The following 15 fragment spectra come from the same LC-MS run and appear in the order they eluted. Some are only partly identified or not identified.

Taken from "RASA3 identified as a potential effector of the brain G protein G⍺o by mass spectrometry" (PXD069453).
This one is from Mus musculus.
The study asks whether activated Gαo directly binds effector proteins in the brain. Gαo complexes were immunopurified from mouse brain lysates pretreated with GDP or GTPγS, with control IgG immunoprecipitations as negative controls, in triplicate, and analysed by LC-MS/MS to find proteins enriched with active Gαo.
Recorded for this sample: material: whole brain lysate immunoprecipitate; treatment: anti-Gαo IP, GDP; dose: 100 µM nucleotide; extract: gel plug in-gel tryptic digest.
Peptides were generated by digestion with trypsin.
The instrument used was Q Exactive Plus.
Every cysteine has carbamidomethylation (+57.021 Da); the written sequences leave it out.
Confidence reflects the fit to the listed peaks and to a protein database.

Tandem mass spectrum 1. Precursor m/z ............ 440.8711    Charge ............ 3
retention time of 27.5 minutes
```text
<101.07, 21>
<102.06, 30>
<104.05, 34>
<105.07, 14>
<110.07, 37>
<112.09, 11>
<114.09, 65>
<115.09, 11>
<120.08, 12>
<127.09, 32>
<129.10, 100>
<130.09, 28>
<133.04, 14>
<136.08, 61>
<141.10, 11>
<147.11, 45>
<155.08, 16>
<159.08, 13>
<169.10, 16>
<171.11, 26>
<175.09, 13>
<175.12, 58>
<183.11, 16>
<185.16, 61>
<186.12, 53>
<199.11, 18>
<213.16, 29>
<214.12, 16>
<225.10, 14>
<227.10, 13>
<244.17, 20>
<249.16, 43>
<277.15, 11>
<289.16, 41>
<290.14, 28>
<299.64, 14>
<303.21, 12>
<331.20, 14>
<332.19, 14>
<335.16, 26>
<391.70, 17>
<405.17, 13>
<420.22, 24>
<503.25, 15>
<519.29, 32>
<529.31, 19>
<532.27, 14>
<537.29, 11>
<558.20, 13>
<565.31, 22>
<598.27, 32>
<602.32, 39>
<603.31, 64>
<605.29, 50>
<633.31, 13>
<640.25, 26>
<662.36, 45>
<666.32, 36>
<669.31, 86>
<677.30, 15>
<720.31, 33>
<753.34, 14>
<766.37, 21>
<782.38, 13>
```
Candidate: TPGNCEPPHSPK
Assignment confidence: 0.90
Lower-ranked matches: none
Species: Mus musculus
Labelled peaks: [(129.10, "y1-H2O"), (662.36, "y6"), (147.11, "y1"), (110.07, "immonium H"), (102.06, "immonium E"), (130.09, "y1-NH3"), (171.11, "a2"), (565.31, "y5"), (244.17, "y2"), (199.11, "b2"), (331.20, "y3"), (133.04, "immonium C(cam)")]

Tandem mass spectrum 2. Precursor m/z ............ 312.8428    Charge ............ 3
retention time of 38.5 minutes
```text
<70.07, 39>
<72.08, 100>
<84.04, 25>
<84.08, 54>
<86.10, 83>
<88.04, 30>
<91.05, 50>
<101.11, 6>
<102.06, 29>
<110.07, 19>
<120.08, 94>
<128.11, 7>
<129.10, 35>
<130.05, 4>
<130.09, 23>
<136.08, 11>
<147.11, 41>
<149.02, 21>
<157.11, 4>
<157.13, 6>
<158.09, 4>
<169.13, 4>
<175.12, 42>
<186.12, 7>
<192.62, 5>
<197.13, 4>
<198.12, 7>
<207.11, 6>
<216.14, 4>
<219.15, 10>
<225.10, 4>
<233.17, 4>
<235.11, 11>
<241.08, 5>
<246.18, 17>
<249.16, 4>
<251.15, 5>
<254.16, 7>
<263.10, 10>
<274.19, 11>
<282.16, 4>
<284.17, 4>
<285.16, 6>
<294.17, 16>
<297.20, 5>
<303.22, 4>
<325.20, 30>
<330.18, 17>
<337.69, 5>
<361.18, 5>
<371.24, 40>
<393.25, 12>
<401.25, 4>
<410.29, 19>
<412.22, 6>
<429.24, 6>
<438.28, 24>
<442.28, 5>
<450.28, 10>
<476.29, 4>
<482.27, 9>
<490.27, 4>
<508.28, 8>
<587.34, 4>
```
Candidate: KSNVDFVK
Assignment confidence: 0.99
Lower-ranked matches: none
Species: Mus musculus
Labelled peaks: [(72.08, "immonium V"), (120.08, "immonium F"), (84.08, "immonium K-NH3"), (147.11, "y1"), (129.10, "y1-H2O"), (88.04, "immonium D"), (130.09, "y1-NH3"), (330.18, "b3"), (246.18, "y2"), (393.25, "y3"), (508.28, "y4"), (198.12, "b2-H2O"), (412.22, "b4-NH3"), (429.24, "b4"), (101.11, "a1"), (490.27, "y4-H2O"), (197.13, "y3^2"), (401.25, "a4"), (216.14, "b2")]

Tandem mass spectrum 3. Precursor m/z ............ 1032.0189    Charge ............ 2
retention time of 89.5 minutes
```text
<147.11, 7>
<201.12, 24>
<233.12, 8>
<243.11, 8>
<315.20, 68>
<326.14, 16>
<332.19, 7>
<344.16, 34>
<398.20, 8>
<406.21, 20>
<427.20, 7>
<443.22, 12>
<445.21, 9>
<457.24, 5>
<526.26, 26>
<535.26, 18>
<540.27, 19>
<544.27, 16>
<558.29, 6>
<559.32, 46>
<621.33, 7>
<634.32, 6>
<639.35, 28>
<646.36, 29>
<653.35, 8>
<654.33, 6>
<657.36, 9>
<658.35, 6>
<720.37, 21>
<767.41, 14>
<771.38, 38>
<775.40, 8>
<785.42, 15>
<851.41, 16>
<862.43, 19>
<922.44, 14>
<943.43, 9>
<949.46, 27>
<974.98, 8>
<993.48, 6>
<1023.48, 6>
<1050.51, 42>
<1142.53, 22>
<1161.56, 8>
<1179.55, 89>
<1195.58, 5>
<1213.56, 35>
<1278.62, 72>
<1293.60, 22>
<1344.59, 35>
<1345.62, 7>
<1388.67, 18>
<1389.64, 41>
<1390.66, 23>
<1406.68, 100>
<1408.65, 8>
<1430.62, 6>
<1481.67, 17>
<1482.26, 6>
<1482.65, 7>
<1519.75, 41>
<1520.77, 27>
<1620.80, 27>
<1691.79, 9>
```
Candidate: VTGGQTIQVETSSESPFPAK
Assignment confidence: 0.99
Lower-ranked matches: none
Species: Mus musculus
Labelled peaks: [(1406.68, "y13"), (1179.55, "y11"), (1278.62, "y12"), (315.20, "y3"), (559.32, "y5"), (1050.51, "y10"), (1389.64, "y13-NH3"), (1519.75, "y14"), (344.16, "int(TGGQ)"), (646.36, "y6"), (639.35, "b7-H2O"), (1620.80, "y15"), (949.46, "y9"), (526.26, "b6-H2O"), (201.12, "b2"), (862.43, "y8"), (1388.67, "y13-H2O"), (544.27, "b6"), (785.42, "b8"), (767.41, "b8-H2O"), (443.22, "b5"), (657.36, "b7"), (775.40, "y7"), (243.11, "int(GGQ)"), (147.11, "y1")]

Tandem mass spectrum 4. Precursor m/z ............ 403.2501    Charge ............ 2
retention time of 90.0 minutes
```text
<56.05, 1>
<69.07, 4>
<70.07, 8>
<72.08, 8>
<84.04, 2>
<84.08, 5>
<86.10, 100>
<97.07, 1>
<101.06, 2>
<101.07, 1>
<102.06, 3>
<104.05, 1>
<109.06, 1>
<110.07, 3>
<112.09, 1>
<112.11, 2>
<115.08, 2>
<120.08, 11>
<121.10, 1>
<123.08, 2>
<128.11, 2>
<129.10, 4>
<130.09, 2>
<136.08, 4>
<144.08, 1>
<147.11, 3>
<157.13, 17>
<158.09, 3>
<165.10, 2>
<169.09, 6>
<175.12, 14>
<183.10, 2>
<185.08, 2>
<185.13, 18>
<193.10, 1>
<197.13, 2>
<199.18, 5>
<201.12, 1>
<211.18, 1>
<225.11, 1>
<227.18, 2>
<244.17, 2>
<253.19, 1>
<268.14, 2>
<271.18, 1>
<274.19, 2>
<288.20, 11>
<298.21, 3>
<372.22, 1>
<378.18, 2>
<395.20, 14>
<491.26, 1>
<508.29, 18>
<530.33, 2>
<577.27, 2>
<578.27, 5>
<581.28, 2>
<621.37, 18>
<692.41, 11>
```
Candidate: IAILGYR
Assignment confidence: 0.90
Lower-ranked matches: LAILGYR (0.10)
The I/L forms fit the peaks equally well.
Labelled peaks, assuming the first: [(86.10, "immonium L/I"), (621.37, "y5"), (508.29, "y4"), (185.13, "b2"), (157.13, "a2"), (395.20, "y3"), (175.12, "y1"), (692.41, "y6"), (199.18, "int(IL-CO)"), (136.08, "immonium Y"), (158.09, "y1-NH3"), (298.21, "b3"), (378.18, "y3-NH3"), (227.18, "int(IL)"), (112.09, "immonium R-NH3"), (491.26, "y4-NH3")]

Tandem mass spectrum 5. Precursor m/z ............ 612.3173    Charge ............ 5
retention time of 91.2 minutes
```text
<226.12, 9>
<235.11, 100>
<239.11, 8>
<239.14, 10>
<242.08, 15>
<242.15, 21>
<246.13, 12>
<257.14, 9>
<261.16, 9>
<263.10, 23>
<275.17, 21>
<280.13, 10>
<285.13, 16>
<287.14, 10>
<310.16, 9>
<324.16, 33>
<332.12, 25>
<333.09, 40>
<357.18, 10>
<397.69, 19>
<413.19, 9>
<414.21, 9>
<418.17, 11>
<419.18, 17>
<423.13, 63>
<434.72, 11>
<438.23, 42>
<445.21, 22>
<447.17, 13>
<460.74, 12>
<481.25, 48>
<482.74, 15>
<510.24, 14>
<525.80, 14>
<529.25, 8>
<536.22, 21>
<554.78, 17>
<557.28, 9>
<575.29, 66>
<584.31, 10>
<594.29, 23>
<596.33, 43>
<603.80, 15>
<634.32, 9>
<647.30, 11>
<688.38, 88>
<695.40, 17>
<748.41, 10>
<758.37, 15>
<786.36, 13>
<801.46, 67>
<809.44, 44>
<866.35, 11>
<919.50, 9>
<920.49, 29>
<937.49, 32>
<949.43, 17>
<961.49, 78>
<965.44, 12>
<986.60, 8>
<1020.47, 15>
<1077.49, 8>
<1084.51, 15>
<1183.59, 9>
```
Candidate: HFAGPHFVAVNNKNEIVVTDFHNHSVK
Assignment confidence: 0.90
Lower-ranked matches: none
Species: Mus musculus
Labelled peaks: [(324.16, "b6^2"), (397.69, "b7^2"), (285.13, "b2"), (1084.51, "y9"), (482.74, "b9^2"), (510.24, "b5"), (965.44, "y8-H2O"), (647.30, "b6"), (434.72, "y7^2"), (584.31, "y5"), (257.14, "a2"), (1183.59, "y10"), (413.19, "b4")]

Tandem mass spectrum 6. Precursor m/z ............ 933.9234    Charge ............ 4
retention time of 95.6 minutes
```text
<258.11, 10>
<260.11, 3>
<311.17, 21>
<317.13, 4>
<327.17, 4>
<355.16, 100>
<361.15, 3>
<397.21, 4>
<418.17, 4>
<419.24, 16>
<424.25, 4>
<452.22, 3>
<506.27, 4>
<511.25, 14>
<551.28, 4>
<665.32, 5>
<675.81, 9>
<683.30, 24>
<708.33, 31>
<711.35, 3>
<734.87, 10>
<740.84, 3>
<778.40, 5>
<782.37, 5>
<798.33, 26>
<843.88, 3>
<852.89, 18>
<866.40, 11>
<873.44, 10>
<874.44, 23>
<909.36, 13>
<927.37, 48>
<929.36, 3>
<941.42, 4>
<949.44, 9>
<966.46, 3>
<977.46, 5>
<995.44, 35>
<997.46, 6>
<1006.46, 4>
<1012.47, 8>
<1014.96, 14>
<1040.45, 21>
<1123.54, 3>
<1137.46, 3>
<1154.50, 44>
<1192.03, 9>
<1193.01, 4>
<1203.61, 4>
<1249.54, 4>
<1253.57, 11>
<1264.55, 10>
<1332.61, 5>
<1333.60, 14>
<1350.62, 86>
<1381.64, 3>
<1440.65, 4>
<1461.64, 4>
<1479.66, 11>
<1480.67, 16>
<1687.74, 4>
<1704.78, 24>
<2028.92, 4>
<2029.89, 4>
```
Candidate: RYVSSDGTEKEEVTMQGMPQEPVNIEDGDNYSK
Assignment confidence: 0.99
Lower-ranked matches: none
Species: Mus musculus
Labelled peaks: [(355.16, "int(PQE)"), (1350.62, "y12"), (927.37, "y8"), (1154.50, "y10"), (995.44, "b9"), (708.33, "b6"), (798.33, "y7"), (683.30, "y6"), (1704.78, "y15"), (1040.45, "y9"), (311.17, "int(PVN)"), (852.89, "y15^2"), (1480.67, "y13 M+1"), (419.24, "b3"), (1333.60, "y12-NH3"), (511.25, "y4"), (1014.96, "b18^2"), (909.36, "y8-H2O"), (1479.66, "y13"), (866.40, "b8"), (1253.57, "y11"), (258.11, "int(QE)"), (1192.03, "b21^2"), (949.44, "b17^2"), (675.81, "y12^2"), (1332.61, "y12-H2O"), (782.37, "b14-H2O^2"), (551.28, "int(PQEPV)"), (1461.64, "y13-H2O"), (418.17, "int(TMQG)"), (317.13, "int(MQG)"), (397.21, "y3"), (2028.92, "b18"), (506.27, "b4"), (424.25, "int(PVNI)"), (1687.74, "y15-NH3"), (1137.46, "y10-NH3"), (260.11, "int(MQ)"), (1123.54, "b10"), (740.84, "b13^2"), (452.22, "int(PQEP)"), (843.88, "y15-H2O^2"), (361.15, "int(TMQ)")]

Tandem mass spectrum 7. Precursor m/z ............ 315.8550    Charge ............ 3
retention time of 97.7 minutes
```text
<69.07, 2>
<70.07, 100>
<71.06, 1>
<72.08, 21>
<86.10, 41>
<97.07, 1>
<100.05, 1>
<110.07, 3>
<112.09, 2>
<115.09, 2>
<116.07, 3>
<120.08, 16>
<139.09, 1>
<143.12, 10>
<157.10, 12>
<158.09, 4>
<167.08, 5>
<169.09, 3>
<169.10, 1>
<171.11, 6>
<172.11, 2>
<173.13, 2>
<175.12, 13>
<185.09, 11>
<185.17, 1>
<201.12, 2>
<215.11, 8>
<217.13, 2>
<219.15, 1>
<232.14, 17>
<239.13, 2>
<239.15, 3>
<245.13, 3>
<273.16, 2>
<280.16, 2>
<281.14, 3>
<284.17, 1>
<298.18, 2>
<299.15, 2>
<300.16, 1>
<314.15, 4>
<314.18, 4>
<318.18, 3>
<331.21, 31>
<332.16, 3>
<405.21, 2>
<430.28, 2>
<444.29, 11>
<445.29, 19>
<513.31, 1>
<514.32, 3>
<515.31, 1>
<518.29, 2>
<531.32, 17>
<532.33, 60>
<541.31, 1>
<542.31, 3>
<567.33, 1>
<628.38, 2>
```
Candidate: LWKITER
Assignment confidence: 0.65
Lower-ranked matches: none
Labelled peaks: [(86.10, "immonium L/I"), (175.12, "y1"), (158.09, "y1-NH3"), (112.09, "immonium R-NH3"), (405.21, "y3"), (628.38, "y5-H2O"), (518.29, "y4")]

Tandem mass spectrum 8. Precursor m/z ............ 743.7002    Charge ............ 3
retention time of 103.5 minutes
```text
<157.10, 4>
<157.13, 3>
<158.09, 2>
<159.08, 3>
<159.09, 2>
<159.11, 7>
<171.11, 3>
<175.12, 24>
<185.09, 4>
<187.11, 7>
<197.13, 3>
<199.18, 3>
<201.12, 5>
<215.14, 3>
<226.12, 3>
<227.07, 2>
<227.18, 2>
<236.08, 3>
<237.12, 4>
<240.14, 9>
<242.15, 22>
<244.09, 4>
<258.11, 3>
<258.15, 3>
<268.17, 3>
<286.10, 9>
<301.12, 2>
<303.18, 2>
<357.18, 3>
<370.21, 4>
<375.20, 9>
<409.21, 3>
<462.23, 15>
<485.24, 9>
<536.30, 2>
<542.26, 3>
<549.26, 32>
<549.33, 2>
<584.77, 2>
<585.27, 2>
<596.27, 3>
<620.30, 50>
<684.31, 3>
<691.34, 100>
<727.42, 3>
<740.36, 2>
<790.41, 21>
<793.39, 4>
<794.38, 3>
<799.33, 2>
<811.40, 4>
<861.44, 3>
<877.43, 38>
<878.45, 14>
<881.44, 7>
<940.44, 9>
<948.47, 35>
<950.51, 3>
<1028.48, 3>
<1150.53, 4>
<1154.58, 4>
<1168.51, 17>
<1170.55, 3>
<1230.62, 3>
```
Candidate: GALQDGPTADANGLASVAASSAER
Assignment confidence: 0.90
Lower-ranked matches: none
Species: Mus musculus
Labelled peaks: [(691.34, "y7"), (620.30, "y6"), (877.43, "y9"), (948.47, "y10"), (549.26, "y5"), (175.12, "y1"), (242.15, "b3"), (790.41, "y8"), (462.23, "y4"), (485.24, "b5"), (375.20, "y3"), (240.14, "int(ASV-H2O)"), (187.11, "int(SV)"), (159.11, "int(SV-CO)"), (370.21, "b4"), (811.40, "b9"), (244.09, "int(QD)"), (357.18, "int(LQD)"), (258.15, "int(ASV)"), (171.11, "int(GL)"), (542.26, "b6"), (258.11, "int(ADA)"), (159.08, "int(AS)"), (740.36, "b8"), (158.09, "y1-NH3"), (301.12, "int(QDG)")]

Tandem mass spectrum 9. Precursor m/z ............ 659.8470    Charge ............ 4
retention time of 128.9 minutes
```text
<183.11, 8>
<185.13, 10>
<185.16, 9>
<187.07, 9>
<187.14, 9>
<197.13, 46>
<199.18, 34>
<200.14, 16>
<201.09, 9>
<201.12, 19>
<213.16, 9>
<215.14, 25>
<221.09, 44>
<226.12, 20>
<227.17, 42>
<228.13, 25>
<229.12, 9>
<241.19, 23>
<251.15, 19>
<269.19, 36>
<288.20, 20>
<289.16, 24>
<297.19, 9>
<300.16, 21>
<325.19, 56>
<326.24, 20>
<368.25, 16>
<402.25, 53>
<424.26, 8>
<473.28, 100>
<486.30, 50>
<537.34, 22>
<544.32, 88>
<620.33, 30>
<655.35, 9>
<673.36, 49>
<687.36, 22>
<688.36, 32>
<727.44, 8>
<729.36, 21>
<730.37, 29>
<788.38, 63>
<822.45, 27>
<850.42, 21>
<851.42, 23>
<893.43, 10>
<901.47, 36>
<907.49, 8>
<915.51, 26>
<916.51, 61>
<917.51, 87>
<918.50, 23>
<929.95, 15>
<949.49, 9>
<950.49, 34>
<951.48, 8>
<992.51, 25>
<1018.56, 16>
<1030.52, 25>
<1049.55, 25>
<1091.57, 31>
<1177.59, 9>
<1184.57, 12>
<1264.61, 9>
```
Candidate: AGPVQVLIVKDDHSFELDEAALNR
Assignment confidence: 0.98
Lower-ranked matches: none
Species: Mus musculus
Labelled peaks: [(473.28, "y4"), (544.32, "y5"), (788.38, "y7"), (325.19, "b4"), (402.25, "y3"), (673.36, "y6"), (901.47, "y8"), (1030.52, "y9"), (289.16, "y2"), (537.34, "int(PVQVL)"), (226.12, "b3"), (326.24, "int(VLI)"), (929.95, "y16^2"), (655.35, "b18^3"), (1177.59, "y10"), (297.19, "a4"), (1264.61, "y11"), (424.26, "int(PVQV)")]

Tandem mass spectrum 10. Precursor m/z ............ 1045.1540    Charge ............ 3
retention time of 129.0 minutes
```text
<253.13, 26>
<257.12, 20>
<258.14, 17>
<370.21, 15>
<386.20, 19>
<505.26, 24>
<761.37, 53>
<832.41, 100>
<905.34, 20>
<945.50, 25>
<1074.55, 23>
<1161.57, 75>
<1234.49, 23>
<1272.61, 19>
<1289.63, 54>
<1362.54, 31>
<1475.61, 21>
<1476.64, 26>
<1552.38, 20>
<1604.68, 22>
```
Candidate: TYHDLCDGSANQLQQLQSELAQQTEQK
Assignment confidence: 0.90
Lower-ranked matches: none
Species: Mus musculus
Labelled peaks: [(832.41, "y7"), (1161.57, "y10"), (1289.63, "y11"), (761.37, "y6"), (1362.54, "b12"), (253.13, "y4^2"), (945.50, "y8"), (505.26, "y4"), (1234.49, "b11"), (1074.55, "y9"), (1475.61, "b13"), (905.34, "b7"), (257.12, "int(QQ)"), (1272.61, "y11-NH3"), (386.20, "y3-H2O"), (258.14, "y2-NH3"), (370.21, "int(QLQ)")]

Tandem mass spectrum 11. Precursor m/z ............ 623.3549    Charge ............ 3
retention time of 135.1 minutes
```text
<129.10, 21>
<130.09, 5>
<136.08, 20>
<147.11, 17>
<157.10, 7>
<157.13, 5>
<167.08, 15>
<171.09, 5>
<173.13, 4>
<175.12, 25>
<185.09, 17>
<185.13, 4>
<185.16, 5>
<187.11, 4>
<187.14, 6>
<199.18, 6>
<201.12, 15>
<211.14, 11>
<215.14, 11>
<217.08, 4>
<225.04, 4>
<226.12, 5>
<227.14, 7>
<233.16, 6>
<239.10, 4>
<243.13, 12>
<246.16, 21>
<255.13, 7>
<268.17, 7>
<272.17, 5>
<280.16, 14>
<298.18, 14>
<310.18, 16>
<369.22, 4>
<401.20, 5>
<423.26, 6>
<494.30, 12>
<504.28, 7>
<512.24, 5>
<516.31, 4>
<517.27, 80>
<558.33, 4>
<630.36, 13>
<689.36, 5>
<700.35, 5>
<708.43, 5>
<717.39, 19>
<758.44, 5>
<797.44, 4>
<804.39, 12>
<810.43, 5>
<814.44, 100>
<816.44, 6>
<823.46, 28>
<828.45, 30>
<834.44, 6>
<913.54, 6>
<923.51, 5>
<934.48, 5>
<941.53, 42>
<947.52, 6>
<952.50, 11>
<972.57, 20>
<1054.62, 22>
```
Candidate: KLIGSVDDLLPSLPASSR
Assignment confidence: 0.90
Lower-ranked matches: none
Species: Mus musculus
Labelled peaks: [(814.44, "y8"), (517.27, "y5"), (941.53, "b9"), (828.45, "b8"), (175.12, "y1"), (1054.62, "b10"), (717.39, "y7"), (185.09, "int(PS)"), (167.08, "int(PS-H2O)"), (201.12, "int(SL)"), (280.16, "int(LPS-H2O)"), (298.18, "int(LPS)"), (630.36, "y6"), (211.14, "int(LP)"), (157.10, "int(PS-CO)"), (913.54, "a9"), (923.51, "b9-H2O"), (810.43, "b8-H2O"), (173.13, "int(SL-CO)"), (187.11, "int(SV)")]

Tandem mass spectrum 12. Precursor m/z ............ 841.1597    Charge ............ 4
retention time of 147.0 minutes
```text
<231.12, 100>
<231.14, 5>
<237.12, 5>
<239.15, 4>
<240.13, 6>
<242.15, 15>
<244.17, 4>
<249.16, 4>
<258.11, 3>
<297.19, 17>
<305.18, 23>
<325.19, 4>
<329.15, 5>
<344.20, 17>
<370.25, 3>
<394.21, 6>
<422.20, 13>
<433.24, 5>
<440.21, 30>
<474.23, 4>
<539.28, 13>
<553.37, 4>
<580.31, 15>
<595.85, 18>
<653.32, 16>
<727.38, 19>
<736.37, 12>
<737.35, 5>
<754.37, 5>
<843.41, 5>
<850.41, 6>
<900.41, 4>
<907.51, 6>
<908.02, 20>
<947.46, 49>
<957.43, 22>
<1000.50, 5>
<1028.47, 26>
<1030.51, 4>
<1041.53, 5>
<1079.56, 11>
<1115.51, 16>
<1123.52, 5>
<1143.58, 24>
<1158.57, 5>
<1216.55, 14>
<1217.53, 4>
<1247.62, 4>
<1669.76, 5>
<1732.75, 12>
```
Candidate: MVIPGGIDVNTYLQKPSQGM[+15.9949]TSADDFFQGTK
Assignment confidence: 0.90
Lower-ranked matches: none
Species: Mus musculus
Labelled peaks: [(231.12, "b2"), (440.21, "int(PGGID)"), (1028.47, "y9"), (305.18, "y3"), (957.43, "y8"), (727.38, "y6"), (344.20, "b3"), (1115.51, "y10"), (242.15, "int(LQ)"), (580.31, "y5"), (1216.55, "y11"), (539.28, "int(PGGIDV)"), (1732.75, "y16"), (1079.56, "b11-H2O"), (433.24, "y4"), (329.15, "int(DVN)"), (231.14, "y2-NH3"), (1158.57, "b22-H2O^2"), (325.19, "int(IPGG)"), (370.25, "int(LQK)")]

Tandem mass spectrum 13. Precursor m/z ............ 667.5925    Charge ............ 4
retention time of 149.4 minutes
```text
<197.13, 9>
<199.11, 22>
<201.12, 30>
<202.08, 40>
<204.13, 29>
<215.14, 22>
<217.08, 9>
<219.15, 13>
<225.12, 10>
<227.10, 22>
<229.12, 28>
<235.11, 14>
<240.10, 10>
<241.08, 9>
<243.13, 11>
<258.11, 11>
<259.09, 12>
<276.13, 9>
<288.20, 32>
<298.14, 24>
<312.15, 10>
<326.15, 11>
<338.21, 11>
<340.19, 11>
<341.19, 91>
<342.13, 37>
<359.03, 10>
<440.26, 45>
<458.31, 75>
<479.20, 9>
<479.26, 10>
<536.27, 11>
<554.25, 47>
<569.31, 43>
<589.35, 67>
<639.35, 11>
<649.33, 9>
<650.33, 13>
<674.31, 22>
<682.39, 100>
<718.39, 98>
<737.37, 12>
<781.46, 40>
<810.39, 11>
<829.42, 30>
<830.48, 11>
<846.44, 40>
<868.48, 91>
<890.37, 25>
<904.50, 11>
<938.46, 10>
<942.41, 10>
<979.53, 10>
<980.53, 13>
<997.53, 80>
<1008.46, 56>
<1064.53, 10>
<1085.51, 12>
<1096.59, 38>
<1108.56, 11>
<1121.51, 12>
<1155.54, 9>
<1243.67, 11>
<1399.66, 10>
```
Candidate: ATSNLTQEHMPTLFVESVLEVHGK
Assignment confidence: 0.90
Lower-ranked matches: none
Species: Mus musculus
Labelled peaks: [(682.39, "y6"), (868.48, "y8"), (341.19, "y3"), (997.53, "y9"), (440.26, "y4"), (569.31, "y5"), (781.46, "y7"), (1096.59, "y10"), (204.13, "y2"), (1243.67, "y11"), (479.26, "int(LEVH)"), (979.53, "y9-H2O")]

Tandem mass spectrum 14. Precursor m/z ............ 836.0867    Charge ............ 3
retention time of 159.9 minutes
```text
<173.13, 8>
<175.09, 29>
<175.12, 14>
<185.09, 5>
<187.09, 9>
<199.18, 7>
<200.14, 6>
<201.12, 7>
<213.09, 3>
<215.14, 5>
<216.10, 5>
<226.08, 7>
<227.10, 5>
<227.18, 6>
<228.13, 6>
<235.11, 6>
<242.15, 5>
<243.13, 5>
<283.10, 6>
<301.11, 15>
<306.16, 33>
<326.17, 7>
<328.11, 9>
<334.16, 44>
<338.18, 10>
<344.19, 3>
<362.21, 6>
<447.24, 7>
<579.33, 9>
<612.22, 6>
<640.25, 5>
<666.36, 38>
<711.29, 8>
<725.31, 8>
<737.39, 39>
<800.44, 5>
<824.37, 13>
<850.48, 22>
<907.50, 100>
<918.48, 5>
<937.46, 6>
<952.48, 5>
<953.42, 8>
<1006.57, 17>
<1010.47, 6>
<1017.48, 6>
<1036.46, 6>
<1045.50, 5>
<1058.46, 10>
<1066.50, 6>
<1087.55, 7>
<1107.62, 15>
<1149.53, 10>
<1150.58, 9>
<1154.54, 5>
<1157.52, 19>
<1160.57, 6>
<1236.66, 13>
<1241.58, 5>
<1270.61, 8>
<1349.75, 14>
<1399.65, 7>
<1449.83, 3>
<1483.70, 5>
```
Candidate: FWLADCHQVLETVGLASQLYR
Assignment confidence: 0.99
Lower-ranked matches: none
Species: Mus musculus
Labelled peaks: [(907.50, "y8"), (334.16, "b2"), (737.39, "y6"), (666.36, "y5"), (306.16, "a2"), (850.48, "y7"), (1157.52, "b9"), (1006.57, "y9"), (1107.62, "y10"), (1349.75, "y12"), (175.12, "y1"), (1236.66, "y11"), (338.18, "y2"), (1058.46, "b8"), (579.33, "y4"), (173.13, "int(TV-CO)"), (1270.61, "b10"), (201.12, "int(TV)"), (447.24, "b3"), (1399.65, "b11"), (200.14, "int(QV-CO)"), (228.13, "int(QV)"), (242.15, "int(QL)"), (215.14, "int(LE-CO)"), (216.10, "int(SQ)"), (243.13, "int(LE)")]

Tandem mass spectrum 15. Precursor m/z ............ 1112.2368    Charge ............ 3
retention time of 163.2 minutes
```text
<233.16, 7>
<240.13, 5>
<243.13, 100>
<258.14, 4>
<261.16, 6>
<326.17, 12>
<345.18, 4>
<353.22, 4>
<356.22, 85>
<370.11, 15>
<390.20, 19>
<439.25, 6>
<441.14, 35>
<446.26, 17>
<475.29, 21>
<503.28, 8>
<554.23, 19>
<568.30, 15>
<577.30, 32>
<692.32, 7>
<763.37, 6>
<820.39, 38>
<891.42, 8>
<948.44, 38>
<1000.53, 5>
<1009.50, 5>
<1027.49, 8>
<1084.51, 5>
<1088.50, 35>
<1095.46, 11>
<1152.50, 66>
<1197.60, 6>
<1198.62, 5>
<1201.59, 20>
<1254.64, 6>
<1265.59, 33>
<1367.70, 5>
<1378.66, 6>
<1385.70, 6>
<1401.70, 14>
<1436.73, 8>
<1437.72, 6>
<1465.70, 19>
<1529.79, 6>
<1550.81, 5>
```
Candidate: LELFPVELEKDSEGLGISIIGM[+15.9949]GAGADMGLEK
Assignment confidence: 0.99
Lower-ranked matches: none
Species: Mus musculus
Labelled peaks: [(243.13, "b2"), (356.22, "b3"), (1152.50, "y12"), (948.44, "y10"), (820.39, "y8"), (1088.50, "y12-CH4SO"), (1265.59, "y13"), (577.30, "y5"), (475.29, "a4"), (1201.59, "y13-CH4SO"), (1465.70, "y15"), (390.20, "int(ELF)"), (446.26, "y4"), (568.30, "int(PVELE)"), (1401.70, "y15-CH4SO"), (326.17, "int(PVE)"), (1095.46, "y11"), (503.28, "b4"), (891.42, "y9"), (692.32, "y6"), (233.16, "int(LF-CO)"), (1197.60, "y24^2"), (1378.66, "y14"), (439.25, "int(PVEL)"), (261.16, "int(LF)"), (1529.79, "b13"), (763.37, "y7"), (258.14, "y2-H2O")]